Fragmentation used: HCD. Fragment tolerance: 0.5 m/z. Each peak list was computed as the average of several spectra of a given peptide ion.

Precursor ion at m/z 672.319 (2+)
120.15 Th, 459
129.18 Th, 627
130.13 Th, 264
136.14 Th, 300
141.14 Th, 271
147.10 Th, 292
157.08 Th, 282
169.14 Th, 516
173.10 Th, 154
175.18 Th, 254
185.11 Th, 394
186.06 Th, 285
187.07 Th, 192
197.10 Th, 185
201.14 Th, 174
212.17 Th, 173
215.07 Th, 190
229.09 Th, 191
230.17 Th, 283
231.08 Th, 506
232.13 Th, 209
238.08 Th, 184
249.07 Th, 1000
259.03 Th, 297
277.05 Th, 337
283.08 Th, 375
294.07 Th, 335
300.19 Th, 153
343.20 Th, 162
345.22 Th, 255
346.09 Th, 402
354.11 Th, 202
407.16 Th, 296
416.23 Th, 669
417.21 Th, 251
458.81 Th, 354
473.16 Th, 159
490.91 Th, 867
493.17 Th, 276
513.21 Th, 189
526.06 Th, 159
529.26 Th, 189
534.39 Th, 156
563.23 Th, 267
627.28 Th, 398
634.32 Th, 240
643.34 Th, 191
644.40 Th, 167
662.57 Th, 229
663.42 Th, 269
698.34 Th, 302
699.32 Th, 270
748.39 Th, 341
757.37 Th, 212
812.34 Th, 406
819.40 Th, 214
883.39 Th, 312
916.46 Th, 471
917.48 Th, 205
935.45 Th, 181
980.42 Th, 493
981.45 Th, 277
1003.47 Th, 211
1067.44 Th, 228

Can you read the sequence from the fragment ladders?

A neutral mass of 1342.623 Da follows from the precursor at m/z 672.319 with charge 2+.

Reading from the C-terminal end, the y series starts at water plus a proton (19.018):
y1 147.10: +128.08 = K/Q
y2 294.07: +146.97 = possibly F, or M(+15.99)
y3 407.16: +113.09 = L/I
y5 627.28: +220.12 = perhaps G + Y (order unknown)
y6 698.34: +71.06 = A
y7 812.34: +114.00 = N
y8 883.39: +71.05 = A
y9 980.42: +97.03 = P
y10 1067.44: +87.02 = S
The whole peptide (MH+) lies 276.19 above the last y ion, matching perhaps E + F, or E + M(+15.99), or L/I + Y (order unknown)

The steps fix [gap 276.19]SPANA[gap 220.12]L[gap 146.97](K/Q), where a mass stands for residues that they leave open. Leu and Ile weigh the same, so both are written L.

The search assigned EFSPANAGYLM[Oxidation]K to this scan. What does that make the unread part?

Gap 276.19 -> EF (276.111)
Gap 220.12 -> GY (220.085)
Gap 146.97 -> M[Oxidation] (147.035)
Whole peptide: calculated 1342.623 Da, measured 1342.623.

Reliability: 0.99
Identified fragments: 147.10 -> y1, 294.07 -> y2, 407.16 -> y3, 627.28 -> y5, 698.34 -> y6, 812.34 -> y7, 883.39 -> y8, 980.42 -> y9, 490.91 -> y9++, 1067.44 -> y10, 534.39 -> y10++, 277.05 -> b2, 259.03 -> b2-H2O, 346.09 -> b3-H2O, 249.07 -> a2, 663.42 -> parent-H2O++, 120.15 -> imm(F), 136.14 -> imm(Y), 981.45 -> y9 isotope